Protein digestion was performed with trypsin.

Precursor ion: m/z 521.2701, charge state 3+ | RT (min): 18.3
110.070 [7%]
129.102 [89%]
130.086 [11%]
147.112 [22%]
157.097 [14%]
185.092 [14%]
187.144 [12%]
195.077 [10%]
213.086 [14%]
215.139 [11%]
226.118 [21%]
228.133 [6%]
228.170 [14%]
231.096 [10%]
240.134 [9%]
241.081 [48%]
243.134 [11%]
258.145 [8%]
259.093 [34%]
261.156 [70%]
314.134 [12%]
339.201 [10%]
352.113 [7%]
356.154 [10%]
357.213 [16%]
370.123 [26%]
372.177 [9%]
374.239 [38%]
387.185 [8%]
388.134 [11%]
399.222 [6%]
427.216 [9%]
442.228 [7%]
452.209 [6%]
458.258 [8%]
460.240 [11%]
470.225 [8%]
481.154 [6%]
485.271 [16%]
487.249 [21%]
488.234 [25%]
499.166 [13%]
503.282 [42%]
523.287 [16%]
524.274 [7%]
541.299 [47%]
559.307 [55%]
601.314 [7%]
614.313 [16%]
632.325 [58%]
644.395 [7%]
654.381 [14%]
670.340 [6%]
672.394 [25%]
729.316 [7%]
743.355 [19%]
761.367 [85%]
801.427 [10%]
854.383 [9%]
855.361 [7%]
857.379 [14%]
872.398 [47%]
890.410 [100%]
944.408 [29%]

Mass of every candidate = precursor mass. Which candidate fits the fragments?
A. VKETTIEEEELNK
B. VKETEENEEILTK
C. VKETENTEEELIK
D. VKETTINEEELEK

VKETTIEEEELNK, option A. For the b and y ions, the match counts are 13 for A, 4 for B, 5 for C and 7 for D.

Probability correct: 99%
Interpreted peaks:
- y1-H2O, 129.102
- y1-NH3, 130.086
- y1, 147.112
- int(TI-CO), 187.144
- int(ET-H2O), 213.086
- int(TI), 215.139
- int(LN), 228.133
- b2, 228.170
- int(ET), 231.096
- int(KE-H2O), 240.134
- int(EE-H2O), 241.081
- int(IE), 243.134
- int(KE), 258.145
- int(EE), 259.093
- y2, 261.156
- b3-H2O, 339.201
- b3, 357.213
- int(EEE-H2O), 370.123
- int(IEE), 372.177
- y3, 374.239
- int(EEE), 388.134
- b4, 458.258
- int(KETT), 460.240
- y4-H2O, 485.271
- y4, 503.282
- b5-H2O, 541.299
- b5, 559.307
- y5-H2O, 614.313
- y5, 632.325
- a6, 644.395
- b6-H2O, 654.381
- b6, 672.394
- y6-H2O, 743.355
- y6, 761.367
- b7, 801.427
- y7-H2O, 872.398
- y7, 890.410